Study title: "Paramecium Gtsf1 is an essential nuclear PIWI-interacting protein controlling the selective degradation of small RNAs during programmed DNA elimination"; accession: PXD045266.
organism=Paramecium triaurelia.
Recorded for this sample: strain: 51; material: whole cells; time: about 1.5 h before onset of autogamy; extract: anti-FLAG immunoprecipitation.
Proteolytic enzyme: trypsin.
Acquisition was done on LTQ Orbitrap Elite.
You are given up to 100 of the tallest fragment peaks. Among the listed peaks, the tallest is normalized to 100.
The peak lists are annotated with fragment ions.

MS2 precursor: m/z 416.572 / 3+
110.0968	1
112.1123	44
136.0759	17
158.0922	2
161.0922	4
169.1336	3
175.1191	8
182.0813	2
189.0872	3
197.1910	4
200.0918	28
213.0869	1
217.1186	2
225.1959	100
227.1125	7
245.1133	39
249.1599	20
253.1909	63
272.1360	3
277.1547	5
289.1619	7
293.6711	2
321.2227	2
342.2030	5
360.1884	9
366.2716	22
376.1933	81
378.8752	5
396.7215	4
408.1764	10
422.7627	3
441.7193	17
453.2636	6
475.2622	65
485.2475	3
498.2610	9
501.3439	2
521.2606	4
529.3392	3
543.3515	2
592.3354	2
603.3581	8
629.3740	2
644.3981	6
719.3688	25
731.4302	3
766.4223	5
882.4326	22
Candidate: no peptide assigned
Neutral mass: 1246.694 Da